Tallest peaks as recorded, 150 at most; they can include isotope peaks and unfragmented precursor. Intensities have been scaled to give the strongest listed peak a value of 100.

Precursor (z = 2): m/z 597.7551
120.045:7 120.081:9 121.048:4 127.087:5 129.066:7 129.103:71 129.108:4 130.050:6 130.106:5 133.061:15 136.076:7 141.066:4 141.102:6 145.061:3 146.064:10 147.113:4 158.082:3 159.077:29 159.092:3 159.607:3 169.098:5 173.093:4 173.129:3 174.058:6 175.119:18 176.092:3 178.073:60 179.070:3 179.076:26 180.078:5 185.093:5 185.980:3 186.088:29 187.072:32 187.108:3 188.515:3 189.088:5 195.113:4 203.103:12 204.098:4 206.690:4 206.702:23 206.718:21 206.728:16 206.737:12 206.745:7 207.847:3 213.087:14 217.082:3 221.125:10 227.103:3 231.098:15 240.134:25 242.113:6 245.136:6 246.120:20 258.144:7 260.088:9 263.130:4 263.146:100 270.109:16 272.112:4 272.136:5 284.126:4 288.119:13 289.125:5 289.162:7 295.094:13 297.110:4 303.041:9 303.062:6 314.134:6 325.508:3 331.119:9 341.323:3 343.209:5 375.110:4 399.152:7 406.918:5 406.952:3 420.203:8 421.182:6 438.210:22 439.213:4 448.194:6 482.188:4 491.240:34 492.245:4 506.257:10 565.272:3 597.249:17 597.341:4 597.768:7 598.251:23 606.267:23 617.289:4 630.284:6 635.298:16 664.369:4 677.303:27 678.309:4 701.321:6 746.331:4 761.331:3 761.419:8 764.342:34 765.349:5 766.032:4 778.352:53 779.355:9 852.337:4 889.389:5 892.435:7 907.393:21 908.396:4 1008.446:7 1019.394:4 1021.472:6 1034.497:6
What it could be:
- DATETADAMNR	probable, 90%
Modifications: none
Monoisotopic mass: 1193.4983 Da
Error: -2.2 ppm
Bonds covered: 9 of 10
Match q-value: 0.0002
Organism: Homo sapiens
Precursor neutral mass: 1193.496 Da
Termini: one end was not made by the enzyme
Stretches of unproven order: D1-A2
Assignments: 778.35 = y7 | 491.24 = y4 | 187.07 = b2 | 159.08 = a2 | 677.30 = y6 | 606.27 = y5 | 907.39 = y8 | 175.12 = y1 | 270.11 = b3-H2O | 288.12 = b3 | 779.36 = y7 iso1 | 420.20 = y3 | 399.15 = b4-H2O | 1008.45 = y9 | 289.16 = y2 | 889.39 = y8-H2O | 272.14 = y2-NH3 | 289.13 = b3 iso1 | 908.40 = y8 iso1 | 678.31 = y6 iso1 | 492.25 = y4 iso1 | 761.33 = y7-NH3

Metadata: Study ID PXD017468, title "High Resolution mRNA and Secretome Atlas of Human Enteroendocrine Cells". Sample species: Homo sapiens. The sample: material: organoid conditioned medium; treatment: forskolin; dose: 10 µM; time: 24 h secretion after 5 days differentiation; extract: 10 kDa filtrate, endogenous peptides. For digestion, trypsin was used. Instrument: Q Exactive HF; fragmentation: HCD.